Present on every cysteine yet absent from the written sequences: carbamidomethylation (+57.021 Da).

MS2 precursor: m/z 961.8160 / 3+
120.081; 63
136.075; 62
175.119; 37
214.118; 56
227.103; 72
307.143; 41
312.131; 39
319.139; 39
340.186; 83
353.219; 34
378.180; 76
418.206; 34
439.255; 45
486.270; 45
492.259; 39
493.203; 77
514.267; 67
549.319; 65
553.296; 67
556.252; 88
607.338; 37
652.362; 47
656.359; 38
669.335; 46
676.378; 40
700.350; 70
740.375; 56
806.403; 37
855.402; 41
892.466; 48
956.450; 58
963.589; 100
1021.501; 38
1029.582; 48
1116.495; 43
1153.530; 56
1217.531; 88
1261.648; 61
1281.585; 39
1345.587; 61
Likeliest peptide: VNPELVGSLVFGNVIQTCTDAIYM(ox)AR
Assignment confidence: probable, 90%
Modifications: oxidation on M24 | Mass error: -1.6 ppm | Share of listed intensity explained: 55% | Protein: Mitochondrial 3-ketoacyl-coa thiolase (DPMN_008950, A0A9D4N0A8) | Position in protein: 49-74
Ion assignments:
m/z 175.119: y1
m/z 556.252: y4
m/z 669.335: y5
m/z 740.375: y6
m/z 855.402: y7
m/z 956.450: y8
m/z 1217.531: y10
m/z 1345.587: y11
m/z 214.118: b2
m/z 553.296: b5
m/z 652.362: b6
m/z 492.259: y4-CH4SO
m/z 676.378: y6-CH4SO
m/z 1153.530: y10-CH4SO
m/z 1281.585: y11-CH4SO
m/z 892.466: b9-NH3
m/z 319.139: FGN internal
m/z 340.186: PEL internal
m/z 418.206: VFGN internal
m/z 439.255: PELV internal
m/z 120.081: imm(F)
m/z 136.075: imm(Y)

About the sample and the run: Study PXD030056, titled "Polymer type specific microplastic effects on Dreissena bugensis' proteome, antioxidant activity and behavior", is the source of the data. Origin (species): Dreissena rostriformis bugensis. Conditions of this sample: material: digestive gland. Proteolytic enzyme: trypsin. The spectra were recorded on Q Exactive HF-X.